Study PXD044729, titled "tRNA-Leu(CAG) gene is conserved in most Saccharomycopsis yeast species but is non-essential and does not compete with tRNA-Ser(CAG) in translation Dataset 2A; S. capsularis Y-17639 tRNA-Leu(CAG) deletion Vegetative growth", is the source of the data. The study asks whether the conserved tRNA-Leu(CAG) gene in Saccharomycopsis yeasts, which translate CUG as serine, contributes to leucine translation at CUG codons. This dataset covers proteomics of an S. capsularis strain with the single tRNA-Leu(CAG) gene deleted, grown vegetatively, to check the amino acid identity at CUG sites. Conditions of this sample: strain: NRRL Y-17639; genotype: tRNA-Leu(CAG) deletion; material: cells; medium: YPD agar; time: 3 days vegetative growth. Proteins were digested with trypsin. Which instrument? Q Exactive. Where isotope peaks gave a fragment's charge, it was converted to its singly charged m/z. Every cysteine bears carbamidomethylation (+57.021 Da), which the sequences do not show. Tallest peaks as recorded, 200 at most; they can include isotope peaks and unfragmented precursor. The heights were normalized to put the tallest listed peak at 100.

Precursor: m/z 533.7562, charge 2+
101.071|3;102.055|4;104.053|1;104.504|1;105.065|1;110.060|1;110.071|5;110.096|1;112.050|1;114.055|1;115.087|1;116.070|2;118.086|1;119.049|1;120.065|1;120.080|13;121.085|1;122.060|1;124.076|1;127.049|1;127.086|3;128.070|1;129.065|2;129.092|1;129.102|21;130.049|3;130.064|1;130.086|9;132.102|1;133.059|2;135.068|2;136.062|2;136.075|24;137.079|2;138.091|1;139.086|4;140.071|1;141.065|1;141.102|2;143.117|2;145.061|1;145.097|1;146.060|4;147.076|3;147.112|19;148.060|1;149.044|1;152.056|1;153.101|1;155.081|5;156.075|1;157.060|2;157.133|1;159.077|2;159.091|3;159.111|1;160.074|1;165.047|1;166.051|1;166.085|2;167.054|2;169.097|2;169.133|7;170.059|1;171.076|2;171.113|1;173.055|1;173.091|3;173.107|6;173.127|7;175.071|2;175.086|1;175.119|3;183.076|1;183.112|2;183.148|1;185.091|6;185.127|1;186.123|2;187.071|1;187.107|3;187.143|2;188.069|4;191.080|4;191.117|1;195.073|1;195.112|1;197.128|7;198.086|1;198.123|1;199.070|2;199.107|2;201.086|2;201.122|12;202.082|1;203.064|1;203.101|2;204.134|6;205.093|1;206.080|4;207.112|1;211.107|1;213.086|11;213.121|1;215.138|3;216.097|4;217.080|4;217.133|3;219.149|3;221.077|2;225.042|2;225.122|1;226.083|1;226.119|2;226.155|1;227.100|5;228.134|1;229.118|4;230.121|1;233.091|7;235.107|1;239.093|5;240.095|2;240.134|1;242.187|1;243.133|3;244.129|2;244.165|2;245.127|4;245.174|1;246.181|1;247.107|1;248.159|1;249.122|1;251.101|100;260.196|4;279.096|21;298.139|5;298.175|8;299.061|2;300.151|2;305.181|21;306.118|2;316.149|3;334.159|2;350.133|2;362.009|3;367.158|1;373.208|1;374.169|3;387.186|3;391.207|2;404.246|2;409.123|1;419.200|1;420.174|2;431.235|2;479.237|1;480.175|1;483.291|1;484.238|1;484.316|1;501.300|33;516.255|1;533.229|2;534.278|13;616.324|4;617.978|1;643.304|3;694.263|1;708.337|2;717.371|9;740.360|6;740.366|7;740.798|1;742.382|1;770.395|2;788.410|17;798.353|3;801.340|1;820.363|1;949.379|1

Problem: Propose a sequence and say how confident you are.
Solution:
1. DYATDPVTGK (99%)

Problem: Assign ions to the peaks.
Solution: 147.112: y_1 | 204.134: y_2 | 305.181: y_3 | 404.246: y_4 | 501.300: y_5 | 616.324: y_6 | 717.371: y_7 | 788.410: y_8 | 279.096: b_2 | 350.133: b_3 | 129.102: y_1-H2O | 130.086: y_1-NH3 | 186.123: y_2-H2O | 187.107: y_2-NH3 | 483.291: y_5-H2O | 300.151: y_6-NH3^2+ | 770.395: y_8-H2O | 251.101: a_2 | 141.065: internal TG-H2O | 145.097: internal AT-CO | 155.081: internal AT-H2O | 159.077: internal TG | 169.133: internal PV-CO | 173.091: internal AT | 173.127: internal VT-CO | 183.112: internal VT-H2O | 185.091: internal DP-CO | 197.128: internal PV | 199.070: internal TD-H2O | 201.122: internal VT | 207.112: internal YA-CO | 213.086: internal DP | 217.080: internal TD | 235.107: internal YA | 298.175: internal PVT | 136.075: Y immonium | 137.079: Y immonium isotope

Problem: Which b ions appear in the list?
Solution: b2 and b3.

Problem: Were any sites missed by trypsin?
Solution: Zero.

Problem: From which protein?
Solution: DNA replication licensing factor MCM4 (DASC09_042300, A0AAV5QRK2, Saccharomycopsis crataegensis), residues 827 to 836.

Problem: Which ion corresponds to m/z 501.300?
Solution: Identity of m/z 501.300: y_5 - the last 5 residues (PVTGK), charge 1+.